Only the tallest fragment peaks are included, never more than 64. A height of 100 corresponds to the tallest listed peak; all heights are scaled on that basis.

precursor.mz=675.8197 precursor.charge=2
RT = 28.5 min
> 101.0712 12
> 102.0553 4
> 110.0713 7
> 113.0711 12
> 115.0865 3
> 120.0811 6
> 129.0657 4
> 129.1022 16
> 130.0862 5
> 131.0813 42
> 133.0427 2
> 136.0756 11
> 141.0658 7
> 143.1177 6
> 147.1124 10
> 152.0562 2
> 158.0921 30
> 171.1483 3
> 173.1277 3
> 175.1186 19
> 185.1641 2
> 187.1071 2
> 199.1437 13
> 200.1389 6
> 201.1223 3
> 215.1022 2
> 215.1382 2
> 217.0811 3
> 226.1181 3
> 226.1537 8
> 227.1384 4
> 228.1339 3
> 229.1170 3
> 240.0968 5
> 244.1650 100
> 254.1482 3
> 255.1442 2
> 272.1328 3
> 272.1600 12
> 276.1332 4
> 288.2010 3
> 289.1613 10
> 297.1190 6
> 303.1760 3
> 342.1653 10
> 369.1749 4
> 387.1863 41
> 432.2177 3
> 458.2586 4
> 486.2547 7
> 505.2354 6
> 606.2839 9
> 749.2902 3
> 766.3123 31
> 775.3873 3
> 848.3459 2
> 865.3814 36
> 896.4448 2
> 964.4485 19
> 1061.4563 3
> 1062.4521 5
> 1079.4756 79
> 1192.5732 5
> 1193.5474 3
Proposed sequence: (cam)-TIDVVC(cam)TSENR
Confidence: toss-up, 55%
Annotation: 175.12 y1 +R; 289.16 y2 +N; 505.24 y4 +SE; 606.28 y5 +T; 766.31 y6 +C(cam); 865.38 y7 +V; 964.45 y8 +V; 1079.48 y9 +D; 272.16 b2 +(cam)-TI; 387.19 b3 +D; 486.25 b4 +V; 158.09 y1-17; 272.13 y2-17; 749.29 y6-17; 1061.46 y9-18; 1062.45 y9-17; 254.15 b2-18; 369.17 b3-18; 131.08 a1; 244.17 a2; 458.26 a4; 171.15 internal VV-28; 187.11 internal DV-28; 199.14 internal VV; 201.12 internal ID-28; 215.10 internal DV; 217.08 internal SE; 229.12 internal ID; 102.06 immonium E; 133.04 immonium C(cam)

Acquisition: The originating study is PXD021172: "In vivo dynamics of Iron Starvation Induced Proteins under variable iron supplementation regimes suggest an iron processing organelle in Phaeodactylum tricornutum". Sample organism: Phaeodactylum tricornutum. Sample details: material: cells. Peptides were generated by digestion with trypsin. The instrument in this experiment was Q Exactive Plus.